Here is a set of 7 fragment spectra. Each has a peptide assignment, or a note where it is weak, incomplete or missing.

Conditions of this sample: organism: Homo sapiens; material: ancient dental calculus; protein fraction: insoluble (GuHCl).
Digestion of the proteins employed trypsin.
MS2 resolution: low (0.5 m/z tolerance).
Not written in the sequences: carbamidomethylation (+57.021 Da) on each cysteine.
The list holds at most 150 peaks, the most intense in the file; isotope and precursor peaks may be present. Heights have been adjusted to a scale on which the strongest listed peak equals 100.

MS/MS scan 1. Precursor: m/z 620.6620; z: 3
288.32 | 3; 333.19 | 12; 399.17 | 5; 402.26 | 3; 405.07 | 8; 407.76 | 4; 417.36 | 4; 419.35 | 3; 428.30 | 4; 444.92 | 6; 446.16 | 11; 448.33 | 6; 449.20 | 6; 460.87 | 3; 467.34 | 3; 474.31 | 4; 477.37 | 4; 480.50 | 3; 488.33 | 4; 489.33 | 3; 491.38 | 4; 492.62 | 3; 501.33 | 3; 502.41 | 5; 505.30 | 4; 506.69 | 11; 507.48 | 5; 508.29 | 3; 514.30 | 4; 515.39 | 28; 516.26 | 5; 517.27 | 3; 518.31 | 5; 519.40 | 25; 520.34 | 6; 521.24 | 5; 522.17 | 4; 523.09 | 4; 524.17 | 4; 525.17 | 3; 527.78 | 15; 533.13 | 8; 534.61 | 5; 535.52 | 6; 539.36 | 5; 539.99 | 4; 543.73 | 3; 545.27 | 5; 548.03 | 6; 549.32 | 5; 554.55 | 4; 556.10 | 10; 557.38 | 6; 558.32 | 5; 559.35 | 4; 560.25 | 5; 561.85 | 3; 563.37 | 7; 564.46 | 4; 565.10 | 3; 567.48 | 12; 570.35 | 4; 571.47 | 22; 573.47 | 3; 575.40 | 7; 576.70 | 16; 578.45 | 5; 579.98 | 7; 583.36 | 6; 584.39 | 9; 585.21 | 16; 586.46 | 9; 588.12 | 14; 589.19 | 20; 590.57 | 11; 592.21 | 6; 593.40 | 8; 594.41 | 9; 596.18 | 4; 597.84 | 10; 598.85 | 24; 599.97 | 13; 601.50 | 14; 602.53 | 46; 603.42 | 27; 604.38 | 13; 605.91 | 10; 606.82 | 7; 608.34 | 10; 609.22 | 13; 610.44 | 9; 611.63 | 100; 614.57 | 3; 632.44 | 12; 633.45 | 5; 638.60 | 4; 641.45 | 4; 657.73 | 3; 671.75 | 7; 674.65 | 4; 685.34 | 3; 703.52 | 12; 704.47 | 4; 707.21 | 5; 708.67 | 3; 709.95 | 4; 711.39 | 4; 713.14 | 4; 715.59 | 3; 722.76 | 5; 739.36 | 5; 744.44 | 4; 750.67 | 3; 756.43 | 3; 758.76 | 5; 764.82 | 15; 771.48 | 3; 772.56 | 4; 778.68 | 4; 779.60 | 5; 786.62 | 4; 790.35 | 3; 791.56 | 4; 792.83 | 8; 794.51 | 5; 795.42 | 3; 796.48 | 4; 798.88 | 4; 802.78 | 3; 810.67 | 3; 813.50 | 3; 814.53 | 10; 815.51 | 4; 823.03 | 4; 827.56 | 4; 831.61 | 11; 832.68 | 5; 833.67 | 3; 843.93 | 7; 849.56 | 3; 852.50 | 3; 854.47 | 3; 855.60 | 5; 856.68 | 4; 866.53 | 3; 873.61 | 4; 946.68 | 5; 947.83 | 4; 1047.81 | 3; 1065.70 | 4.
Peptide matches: {"RFLGKPNTDQAIADSAR": "high, 99%"}
PTMs: none
Elemental formula: C79H130N26O26
Precursor neutral mass: 1858.964 Da
Assignments:
y3: 333.19
y4: 448.33
y5: 519.40
y6: 632.44
y7: 703.52
y8: 831.61
y9: 946.68
b3: 417.36
b5: 602.53
b14 2+: 764.82
y8-NH3: 814.53
b11-H2O 2+: 605.91
b9 2+ or y10-H2O 2+: 515.39
y5 M+1: 520.34
y6 M+1: 633.45
y7 M+1: 704.47
y8-NH3 M+1: 815.51
y8 M+1: 832.68

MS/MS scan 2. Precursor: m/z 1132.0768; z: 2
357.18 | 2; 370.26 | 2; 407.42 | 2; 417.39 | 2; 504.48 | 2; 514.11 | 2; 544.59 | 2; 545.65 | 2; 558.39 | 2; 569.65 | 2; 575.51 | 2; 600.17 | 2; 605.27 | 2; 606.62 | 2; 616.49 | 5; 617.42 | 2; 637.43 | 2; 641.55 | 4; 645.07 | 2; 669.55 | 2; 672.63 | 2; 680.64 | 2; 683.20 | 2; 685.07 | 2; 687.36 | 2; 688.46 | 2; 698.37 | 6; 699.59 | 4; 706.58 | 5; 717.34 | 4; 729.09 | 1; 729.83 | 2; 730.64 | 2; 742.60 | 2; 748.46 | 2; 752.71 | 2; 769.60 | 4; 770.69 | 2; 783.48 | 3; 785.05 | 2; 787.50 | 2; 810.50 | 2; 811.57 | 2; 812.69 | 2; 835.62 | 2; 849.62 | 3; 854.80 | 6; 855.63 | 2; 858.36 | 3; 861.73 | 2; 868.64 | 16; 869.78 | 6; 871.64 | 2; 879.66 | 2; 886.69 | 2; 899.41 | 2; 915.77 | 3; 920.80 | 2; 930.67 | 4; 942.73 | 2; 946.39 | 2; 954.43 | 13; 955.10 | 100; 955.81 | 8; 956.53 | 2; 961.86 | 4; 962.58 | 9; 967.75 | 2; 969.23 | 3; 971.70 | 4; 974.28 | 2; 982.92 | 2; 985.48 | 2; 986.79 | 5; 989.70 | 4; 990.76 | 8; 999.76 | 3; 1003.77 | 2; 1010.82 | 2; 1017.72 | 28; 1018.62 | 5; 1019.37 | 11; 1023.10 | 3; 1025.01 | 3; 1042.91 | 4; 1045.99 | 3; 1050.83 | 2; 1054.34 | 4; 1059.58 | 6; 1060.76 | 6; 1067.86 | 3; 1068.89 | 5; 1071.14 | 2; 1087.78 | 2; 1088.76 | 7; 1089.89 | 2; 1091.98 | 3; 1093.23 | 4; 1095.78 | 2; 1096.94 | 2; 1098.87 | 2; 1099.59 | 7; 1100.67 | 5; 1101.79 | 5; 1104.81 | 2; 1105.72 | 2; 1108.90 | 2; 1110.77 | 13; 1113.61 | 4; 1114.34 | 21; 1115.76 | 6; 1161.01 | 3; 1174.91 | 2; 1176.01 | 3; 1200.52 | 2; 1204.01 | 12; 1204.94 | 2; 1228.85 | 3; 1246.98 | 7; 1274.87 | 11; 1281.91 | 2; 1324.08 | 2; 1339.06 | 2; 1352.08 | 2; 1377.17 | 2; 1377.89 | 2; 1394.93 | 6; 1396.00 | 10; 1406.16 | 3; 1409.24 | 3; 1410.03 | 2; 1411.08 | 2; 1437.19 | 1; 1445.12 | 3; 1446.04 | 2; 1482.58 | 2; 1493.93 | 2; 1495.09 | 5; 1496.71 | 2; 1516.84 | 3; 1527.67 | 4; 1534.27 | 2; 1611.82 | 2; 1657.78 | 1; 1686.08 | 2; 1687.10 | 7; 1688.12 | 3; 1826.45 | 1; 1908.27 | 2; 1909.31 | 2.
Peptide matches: {"TLLETTAQMAADPTLTTSAQAK": "fairly high, 90%"}
PTMs: none
Elemental formula: C95H163N25O36S
Precursor neutral mass: 2262.139 Da
Assignments:
y7: 706.58
y10: 1017.72
y13: 1274.87
b7: 730.64
b9: 989.70
b10: 1060.76
y10-H2O: 999.76
y11-NH3: 1115.76
y15-NH3: 1516.84
b6-H2O: 641.55
b9-H2O: 971.70
b12-H2O: 1228.85
y10 M+1: 1018.62

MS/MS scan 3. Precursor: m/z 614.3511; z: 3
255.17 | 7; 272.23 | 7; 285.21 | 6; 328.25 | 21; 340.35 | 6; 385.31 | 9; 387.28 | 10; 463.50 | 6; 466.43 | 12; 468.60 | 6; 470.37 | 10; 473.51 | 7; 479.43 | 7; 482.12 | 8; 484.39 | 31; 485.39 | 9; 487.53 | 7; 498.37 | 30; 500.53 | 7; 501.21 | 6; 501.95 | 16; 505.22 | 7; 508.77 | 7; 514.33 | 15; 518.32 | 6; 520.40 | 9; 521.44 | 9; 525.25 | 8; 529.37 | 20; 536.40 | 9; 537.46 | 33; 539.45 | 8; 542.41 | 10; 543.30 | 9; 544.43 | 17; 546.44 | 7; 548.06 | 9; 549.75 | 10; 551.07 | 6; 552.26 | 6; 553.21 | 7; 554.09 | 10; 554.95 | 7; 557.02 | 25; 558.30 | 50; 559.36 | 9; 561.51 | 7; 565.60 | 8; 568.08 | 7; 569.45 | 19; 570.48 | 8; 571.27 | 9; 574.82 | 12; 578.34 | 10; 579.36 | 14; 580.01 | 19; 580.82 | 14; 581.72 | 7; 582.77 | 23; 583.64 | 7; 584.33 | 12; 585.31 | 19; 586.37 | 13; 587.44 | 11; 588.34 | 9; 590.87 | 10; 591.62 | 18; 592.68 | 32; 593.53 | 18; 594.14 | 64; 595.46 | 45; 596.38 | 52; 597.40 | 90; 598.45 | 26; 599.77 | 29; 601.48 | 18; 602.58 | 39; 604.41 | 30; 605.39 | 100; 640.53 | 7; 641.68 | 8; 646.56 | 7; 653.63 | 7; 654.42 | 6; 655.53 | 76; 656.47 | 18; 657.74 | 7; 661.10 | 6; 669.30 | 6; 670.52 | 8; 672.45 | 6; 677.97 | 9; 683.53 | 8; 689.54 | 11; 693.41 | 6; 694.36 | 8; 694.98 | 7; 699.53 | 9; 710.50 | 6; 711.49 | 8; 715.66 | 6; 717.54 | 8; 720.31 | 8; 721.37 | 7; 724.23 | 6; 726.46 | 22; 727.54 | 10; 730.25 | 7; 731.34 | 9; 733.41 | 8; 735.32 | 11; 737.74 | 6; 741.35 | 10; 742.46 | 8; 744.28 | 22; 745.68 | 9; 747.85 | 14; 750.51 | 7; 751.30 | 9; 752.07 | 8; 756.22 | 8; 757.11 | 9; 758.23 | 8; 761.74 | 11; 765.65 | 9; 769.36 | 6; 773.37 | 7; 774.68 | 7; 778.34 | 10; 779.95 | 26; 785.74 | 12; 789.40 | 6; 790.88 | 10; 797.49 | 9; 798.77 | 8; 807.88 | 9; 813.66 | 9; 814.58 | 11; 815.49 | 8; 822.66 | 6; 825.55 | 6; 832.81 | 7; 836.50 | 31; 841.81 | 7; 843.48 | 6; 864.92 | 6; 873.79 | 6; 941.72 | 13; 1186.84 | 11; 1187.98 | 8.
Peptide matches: {"IGAIVAEHNPLAPAAQIR": "low, 50%", "LGAIVAEHNPLAPAAQIR": "low, 50%"}
These differ only by I and L, which have the same mass.
Precursor neutral mass: 1840.031 Da
Assignments (first sequence):
y6: 655.53
y7: 726.46
y14 2+: 744.28
b6: 525.25
b10 2+: 501.95
b12 2+: 594.14
b14 2+: 677.97
y5 or b11 2+: 558.30
y6 M+1: 656.47
y7 M+1: 727.54

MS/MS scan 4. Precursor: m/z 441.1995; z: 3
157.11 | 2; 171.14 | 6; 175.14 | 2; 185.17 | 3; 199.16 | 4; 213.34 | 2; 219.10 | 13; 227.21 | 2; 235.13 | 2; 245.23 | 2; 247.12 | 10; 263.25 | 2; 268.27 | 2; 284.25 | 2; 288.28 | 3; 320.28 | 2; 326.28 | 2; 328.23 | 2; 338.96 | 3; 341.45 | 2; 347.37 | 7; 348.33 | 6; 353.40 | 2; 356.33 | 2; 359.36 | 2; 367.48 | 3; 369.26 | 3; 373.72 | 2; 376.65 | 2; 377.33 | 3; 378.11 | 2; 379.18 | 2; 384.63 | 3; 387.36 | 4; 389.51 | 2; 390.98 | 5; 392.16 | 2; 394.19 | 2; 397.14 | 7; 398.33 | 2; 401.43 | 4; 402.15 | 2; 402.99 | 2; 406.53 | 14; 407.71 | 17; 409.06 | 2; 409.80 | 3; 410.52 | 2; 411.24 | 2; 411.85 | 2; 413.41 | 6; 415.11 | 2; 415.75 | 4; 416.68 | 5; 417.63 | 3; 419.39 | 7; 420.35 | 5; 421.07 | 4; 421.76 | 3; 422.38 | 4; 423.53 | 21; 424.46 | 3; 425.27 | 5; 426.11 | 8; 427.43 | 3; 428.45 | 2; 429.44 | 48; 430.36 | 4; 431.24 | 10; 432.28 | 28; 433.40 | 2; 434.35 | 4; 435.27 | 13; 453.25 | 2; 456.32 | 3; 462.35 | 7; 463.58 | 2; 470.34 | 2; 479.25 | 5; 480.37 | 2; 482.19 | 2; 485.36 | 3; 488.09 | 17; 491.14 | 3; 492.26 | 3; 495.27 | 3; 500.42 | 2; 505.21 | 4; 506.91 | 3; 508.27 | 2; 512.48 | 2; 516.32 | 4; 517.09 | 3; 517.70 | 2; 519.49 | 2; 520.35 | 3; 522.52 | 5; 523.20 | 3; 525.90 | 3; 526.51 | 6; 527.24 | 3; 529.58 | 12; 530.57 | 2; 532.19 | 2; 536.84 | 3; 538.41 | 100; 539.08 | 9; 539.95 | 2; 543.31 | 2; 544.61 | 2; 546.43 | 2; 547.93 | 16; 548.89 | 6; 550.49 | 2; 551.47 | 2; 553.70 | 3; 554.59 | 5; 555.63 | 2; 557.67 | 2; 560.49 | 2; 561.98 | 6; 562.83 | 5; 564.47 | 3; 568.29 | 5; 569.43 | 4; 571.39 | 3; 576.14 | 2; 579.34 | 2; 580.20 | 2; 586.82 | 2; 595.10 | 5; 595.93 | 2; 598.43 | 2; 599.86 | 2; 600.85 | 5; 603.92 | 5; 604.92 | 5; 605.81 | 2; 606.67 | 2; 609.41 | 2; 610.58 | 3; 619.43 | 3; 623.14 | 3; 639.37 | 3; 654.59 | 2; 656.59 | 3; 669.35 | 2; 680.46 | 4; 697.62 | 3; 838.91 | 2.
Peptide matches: {"DMTIHDFDTAR": "fairly high, 85%"}
PTMs: none
Elemental formula: C55H84N16O20S
Precursor neutral mass: 1320.577 Da
Assignments:
y3: 347.37
y4: 462.35
y8 2+: 488.09
y9 2+: 538.41
b2: 247.12
b5: 598.43
b9 2+: 539.08
a2: 219.10
p-H2O 3+: 435.27

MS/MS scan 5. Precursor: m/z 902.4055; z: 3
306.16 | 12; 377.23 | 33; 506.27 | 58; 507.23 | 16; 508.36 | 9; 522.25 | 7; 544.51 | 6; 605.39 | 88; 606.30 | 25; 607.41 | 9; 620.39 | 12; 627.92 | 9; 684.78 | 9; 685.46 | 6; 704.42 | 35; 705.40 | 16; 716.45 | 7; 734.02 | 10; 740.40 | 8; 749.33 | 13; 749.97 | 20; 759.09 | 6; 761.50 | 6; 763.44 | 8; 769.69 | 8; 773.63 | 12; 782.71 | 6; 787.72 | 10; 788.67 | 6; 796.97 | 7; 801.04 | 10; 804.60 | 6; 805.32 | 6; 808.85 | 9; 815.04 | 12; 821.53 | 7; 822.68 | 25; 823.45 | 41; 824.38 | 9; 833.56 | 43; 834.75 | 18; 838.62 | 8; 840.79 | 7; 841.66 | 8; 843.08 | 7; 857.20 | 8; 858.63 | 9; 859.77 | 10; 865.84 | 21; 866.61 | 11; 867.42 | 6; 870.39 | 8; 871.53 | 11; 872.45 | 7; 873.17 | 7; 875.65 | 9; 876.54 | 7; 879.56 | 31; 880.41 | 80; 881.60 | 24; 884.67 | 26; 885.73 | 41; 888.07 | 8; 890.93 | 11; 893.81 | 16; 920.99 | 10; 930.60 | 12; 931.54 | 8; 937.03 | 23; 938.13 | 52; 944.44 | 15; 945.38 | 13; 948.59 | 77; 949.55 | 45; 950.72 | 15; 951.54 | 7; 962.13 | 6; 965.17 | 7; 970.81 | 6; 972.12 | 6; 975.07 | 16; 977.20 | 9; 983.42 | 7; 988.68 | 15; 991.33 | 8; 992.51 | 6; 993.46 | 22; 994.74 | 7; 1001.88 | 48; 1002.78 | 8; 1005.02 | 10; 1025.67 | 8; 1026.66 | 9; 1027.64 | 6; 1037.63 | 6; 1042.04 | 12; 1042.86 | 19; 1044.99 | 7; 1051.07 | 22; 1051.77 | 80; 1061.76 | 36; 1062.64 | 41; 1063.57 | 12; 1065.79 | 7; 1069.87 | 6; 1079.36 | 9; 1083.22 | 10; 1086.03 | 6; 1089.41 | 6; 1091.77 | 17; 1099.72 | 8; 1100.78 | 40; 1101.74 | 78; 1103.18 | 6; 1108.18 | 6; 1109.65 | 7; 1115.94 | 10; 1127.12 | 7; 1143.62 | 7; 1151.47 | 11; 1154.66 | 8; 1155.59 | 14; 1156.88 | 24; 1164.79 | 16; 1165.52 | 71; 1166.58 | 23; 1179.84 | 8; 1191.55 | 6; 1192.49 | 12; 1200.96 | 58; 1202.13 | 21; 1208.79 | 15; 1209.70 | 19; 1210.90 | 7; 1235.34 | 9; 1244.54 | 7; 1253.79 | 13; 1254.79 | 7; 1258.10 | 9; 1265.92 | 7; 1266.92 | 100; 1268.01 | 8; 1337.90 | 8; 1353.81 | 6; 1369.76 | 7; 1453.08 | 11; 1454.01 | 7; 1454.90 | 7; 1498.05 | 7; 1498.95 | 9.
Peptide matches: {"FREGYEQDEVDEFLDEVVEAMR": "high, 99%"}
PTMs: none
Elemental formula: C117H173N29O43S
Precursor neutral mass: 2704.195 Da
Assignments:
y2: 306.16
y3: 377.23
y4: 506.27
y5: 605.39
y6: 704.42
y7: 833.56
y8: 948.59
y9: 1061.76
y10: 1208.79
b9: 1154.66
b11 2+: 684.78
b12 2+: 749.33
b14 2+: 879.56
b15 2+: 937.03
b16 2+: 1001.88
b17 2+: 1051.07
b18 2+: 1100.78
b20 2+: 1200.96
b12-H2O 2+: 740.40
b17-H2O 2+: 1042.04
y4 M+1: 507.23
y5 M+1: 606.30
y6 M+1: 705.40
y7 M+1: 834.75
y8 M+1: 949.55

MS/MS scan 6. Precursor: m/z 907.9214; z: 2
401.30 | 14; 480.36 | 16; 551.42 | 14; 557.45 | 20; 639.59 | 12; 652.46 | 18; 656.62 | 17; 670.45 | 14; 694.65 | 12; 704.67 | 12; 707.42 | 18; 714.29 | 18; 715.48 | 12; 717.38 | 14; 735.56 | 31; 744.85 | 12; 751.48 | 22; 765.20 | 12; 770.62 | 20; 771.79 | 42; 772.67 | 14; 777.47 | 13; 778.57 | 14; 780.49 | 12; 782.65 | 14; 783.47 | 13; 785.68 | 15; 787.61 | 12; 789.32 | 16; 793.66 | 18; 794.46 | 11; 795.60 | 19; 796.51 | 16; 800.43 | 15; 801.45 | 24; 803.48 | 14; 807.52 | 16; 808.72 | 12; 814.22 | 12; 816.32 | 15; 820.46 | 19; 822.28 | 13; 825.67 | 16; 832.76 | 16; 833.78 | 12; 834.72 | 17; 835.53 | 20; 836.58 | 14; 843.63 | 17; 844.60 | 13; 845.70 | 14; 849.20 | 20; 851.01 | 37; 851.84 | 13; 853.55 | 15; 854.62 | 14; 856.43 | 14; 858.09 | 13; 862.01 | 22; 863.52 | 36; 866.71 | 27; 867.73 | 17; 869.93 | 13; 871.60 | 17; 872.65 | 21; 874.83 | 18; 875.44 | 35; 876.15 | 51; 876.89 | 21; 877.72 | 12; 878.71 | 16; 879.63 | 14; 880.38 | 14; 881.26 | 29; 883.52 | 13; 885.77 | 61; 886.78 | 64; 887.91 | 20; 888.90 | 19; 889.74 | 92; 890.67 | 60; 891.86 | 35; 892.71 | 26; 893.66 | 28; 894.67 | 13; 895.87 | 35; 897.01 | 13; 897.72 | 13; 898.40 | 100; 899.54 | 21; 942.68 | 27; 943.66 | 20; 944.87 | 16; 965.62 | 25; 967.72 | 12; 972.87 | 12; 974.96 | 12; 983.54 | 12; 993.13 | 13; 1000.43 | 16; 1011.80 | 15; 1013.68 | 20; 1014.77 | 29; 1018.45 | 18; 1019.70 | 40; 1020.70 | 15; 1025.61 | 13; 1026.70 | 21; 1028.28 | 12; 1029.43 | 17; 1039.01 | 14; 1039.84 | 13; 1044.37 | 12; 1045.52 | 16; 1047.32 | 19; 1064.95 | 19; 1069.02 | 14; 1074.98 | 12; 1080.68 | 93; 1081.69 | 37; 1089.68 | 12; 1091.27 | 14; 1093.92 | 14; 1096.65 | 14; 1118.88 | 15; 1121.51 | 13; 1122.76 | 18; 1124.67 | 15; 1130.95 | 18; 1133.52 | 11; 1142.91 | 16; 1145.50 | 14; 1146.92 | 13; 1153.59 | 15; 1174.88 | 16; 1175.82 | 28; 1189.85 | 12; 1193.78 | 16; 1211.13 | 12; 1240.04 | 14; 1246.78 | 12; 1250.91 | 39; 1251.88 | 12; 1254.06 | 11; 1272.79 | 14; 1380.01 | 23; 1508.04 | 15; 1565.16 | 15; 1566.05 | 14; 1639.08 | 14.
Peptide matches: {"FCGAEGLDDVVTASAFR": "fairly high, 90%"}
PTMs: only the fixed ones
Elemental formula: C78H119N21O27S
Precursor neutral mass: 1813.828 Da
Assignments:
y4: 480.36
y5: 551.42
y6: 652.46
y7: 751.48
y10: 1080.68
y11: 1193.78
y12: 1250.91
y13: 1380.01
y15: 1508.04
b7: 735.56
b12-H2O: 1246.78
a7: 707.42
y9 or b9: 965.62
y10 M+1: 1081.69
y12 M+1: 1251.88

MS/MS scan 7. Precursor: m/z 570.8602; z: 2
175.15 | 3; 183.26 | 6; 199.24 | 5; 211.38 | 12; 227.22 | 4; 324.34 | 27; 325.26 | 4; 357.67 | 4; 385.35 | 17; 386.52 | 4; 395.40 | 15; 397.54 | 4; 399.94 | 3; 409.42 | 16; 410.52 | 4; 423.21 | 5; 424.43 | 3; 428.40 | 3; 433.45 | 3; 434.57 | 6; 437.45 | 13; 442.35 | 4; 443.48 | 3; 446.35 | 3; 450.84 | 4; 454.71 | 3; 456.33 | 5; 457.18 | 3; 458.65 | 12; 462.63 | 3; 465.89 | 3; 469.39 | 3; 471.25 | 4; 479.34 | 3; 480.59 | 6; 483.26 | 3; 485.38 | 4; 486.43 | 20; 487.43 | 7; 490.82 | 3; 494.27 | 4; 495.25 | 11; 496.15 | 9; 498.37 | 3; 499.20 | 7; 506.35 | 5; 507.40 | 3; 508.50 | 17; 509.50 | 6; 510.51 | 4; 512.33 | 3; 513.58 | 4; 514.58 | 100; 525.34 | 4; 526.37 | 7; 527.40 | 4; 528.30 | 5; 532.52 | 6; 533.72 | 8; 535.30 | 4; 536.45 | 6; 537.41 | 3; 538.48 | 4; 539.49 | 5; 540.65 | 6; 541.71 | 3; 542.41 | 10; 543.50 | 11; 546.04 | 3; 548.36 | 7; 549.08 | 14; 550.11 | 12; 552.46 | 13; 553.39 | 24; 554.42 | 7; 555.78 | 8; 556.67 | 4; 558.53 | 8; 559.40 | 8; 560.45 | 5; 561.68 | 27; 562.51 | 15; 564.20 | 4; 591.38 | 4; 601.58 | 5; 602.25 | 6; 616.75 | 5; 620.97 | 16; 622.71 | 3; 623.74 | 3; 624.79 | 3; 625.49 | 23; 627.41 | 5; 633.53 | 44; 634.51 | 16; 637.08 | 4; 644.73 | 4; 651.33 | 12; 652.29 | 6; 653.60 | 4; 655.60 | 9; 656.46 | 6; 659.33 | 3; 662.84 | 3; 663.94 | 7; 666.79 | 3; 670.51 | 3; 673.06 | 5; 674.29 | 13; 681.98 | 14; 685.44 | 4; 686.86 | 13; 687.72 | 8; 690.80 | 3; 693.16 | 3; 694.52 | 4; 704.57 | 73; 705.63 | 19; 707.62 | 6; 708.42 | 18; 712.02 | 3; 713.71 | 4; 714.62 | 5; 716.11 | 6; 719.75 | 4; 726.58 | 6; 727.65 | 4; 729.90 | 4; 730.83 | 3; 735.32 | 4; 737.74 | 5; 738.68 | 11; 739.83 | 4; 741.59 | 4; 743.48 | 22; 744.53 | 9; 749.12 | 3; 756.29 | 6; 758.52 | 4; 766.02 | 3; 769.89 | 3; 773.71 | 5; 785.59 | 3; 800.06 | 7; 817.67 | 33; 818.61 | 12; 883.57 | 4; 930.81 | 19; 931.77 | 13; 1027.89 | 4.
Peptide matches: unidentified
Precursor neutral mass: 1139.706 Da